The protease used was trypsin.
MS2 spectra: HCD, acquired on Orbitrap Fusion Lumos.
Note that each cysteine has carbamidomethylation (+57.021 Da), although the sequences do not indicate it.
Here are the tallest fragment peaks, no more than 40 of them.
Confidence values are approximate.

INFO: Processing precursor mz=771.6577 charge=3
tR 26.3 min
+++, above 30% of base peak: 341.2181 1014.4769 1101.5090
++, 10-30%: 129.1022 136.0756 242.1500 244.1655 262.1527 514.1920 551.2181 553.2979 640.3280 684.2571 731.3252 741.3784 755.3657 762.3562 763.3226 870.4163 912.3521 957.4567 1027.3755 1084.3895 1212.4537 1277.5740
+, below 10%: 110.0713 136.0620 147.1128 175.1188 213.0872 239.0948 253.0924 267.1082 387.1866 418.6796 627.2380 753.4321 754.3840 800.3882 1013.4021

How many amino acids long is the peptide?
Residues: 23.

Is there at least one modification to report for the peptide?
Yes. What should be reported: deamidation on N6.

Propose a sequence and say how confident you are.
  TGSEHN[Deamidated]GPMDGQSGSETSPDPPK [90%]

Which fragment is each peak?
* 341.2181 = y_3
* 1101.5090 = y_11
* 1014.4769 = y_10
* 912.3521 = b_9
* 1027.3755 = b_10
* 129.1022 = y_1-H2O
* 741.3784 = y_7
* 553.2979 = y_5
* 957.4567 = y_9
* 244.1655 = y_2
* 1084.3895 = b_11
* 870.4163 = y_8
* 1212.4537 = b_12
* 640.3280 = y_6
* 514.1920 = b_10 2+
* 684.2571 = b_7
* 147.1128 = y_1
* 110.0713 = immonium H
* 267.1082 = int(EH)
* 627.2380 = b_6
* 253.0924 = int(HN[Deamidated])
* 213.0872 = int(PD)